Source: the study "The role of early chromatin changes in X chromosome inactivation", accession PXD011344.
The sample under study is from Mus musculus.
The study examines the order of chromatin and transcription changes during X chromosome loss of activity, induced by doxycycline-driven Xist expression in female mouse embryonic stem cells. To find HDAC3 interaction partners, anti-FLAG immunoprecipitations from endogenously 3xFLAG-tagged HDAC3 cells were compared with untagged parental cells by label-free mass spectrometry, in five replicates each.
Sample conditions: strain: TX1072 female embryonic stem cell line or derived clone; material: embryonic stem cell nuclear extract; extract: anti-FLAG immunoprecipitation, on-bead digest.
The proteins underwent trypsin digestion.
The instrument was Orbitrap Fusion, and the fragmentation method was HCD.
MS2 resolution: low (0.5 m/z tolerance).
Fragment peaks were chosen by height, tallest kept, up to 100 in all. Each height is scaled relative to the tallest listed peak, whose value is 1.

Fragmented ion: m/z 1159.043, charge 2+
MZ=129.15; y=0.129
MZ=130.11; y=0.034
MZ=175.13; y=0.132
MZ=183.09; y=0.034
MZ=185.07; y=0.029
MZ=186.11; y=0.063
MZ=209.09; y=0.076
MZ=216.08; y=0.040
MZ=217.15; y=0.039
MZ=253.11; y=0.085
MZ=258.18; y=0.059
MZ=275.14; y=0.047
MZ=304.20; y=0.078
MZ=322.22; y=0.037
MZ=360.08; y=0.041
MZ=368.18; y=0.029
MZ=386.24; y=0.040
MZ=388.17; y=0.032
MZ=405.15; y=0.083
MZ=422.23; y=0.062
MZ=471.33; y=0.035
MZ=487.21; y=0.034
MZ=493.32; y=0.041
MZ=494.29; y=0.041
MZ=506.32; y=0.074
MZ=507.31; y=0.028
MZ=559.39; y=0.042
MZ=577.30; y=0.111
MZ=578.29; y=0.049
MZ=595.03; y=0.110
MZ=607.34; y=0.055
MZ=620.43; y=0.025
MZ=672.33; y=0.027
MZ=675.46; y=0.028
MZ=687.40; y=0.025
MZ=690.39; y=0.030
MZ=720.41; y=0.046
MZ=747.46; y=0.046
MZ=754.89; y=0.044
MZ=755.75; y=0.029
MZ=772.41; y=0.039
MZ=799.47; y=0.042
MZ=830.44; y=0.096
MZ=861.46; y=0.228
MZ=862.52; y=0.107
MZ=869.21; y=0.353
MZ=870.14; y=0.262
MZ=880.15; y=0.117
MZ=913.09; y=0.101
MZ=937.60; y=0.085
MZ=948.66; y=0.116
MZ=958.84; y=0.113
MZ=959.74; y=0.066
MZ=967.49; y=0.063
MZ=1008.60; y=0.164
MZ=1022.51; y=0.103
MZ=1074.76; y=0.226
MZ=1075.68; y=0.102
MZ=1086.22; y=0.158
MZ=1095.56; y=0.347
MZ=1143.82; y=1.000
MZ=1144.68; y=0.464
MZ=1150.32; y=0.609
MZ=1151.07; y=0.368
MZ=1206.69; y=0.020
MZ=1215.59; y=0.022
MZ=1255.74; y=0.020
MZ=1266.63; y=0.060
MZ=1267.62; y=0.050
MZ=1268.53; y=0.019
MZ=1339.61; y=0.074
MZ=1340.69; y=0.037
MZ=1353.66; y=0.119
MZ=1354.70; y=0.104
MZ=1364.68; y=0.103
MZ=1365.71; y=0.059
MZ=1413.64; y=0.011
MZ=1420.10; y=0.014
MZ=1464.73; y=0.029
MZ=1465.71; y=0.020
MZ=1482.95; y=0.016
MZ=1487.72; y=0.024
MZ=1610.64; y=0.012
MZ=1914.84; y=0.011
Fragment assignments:
| m/z | ion |
|---|---|
| 275.14 | y2 +QK |
| 422.23 | y3 +F |
| 493.32 | y4 +A |
| 607.34 | y5 +N |
| 720.41 | y6 +L |
| 1487.72 | y13 |
| 880.15 | y15²⁺ +RD |
| 937.60 | y16²⁺ +D |
| 559.39 | b5 |
| 830.44 | b7 +RD |
| 967.49 | b8 +H |
| 1339.61 | b12 |
| 913.09 | b16²⁺ |
| 948.66 | b17²⁺ +A |
| 1086.22 | b19²⁺ +FQ |
| 129.15 | y1-H2O |
| 258.18 | y2-NH3 |
| 405.15 | y3-NH3 |
| 183.09 | b2-H2O |
| 1206.69 | b11-H2O |
| 687.40 | a6 |
| 1150.32 | prec-H2O²⁺ |
| 1340.69 | b12+i |
Suggested sequence: LSDQDRDHGLSDEELNAFQK (prob. 0.99)
Mods: none | Elemental formula: C96H149N29O38 | Monoisotopic mass: 2316.0618 Da | Intensity explained: 26% | Backbone bonds with an ion: 11 of 19 | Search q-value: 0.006 | Protein: Mitochondrial Rho GTPase 2 (Rhot2, Q8JZN7) | Organism: Mus musculus | Order not shown by the fragments: L1-Q4, R6-D7, G9-D12